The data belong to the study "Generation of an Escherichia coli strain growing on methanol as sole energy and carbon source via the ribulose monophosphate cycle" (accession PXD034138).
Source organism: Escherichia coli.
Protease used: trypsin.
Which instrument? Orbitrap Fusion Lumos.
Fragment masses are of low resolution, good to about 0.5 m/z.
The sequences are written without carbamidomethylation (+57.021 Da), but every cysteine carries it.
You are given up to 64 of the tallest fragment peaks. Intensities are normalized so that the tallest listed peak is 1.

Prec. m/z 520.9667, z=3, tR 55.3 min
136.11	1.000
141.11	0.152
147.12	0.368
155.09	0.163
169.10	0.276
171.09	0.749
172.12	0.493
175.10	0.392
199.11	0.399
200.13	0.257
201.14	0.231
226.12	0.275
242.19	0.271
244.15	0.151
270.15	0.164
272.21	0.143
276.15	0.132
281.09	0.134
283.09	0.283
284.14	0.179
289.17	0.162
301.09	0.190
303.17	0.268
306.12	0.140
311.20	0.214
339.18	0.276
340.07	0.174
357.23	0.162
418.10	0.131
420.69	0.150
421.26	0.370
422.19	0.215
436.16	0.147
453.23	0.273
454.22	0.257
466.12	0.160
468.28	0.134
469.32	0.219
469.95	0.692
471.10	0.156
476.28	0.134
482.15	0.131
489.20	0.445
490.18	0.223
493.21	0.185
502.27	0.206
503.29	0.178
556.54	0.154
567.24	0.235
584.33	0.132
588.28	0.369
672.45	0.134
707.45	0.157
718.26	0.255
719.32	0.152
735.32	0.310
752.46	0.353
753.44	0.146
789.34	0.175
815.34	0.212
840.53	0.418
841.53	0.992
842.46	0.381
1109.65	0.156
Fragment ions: 147.12 -> y1, 242.19 -> b2, 339.18 -> b3-H2O, 357.23 -> b3, 453.23 -> b4-NH3, 468.28 -> y4, 489.20 -> y9++, 567.24 -> b5-NH3, 584.33 -> b5, 752.46 -> y7, 753.44 -> y7 M+1
Best match: IKDINPQGINHALK (secure)
PTMs: none; Elemental formula: C69H117N21O20; Theoretical neutral mass: 1559.8784 Da; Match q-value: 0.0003; Taxon: Escherichia coli; Neutral mass: 1559.878 Da; Residues whose order the peaks leave open: I1-K2, I4-N5, P6-Q7, G8-N10, H11-L13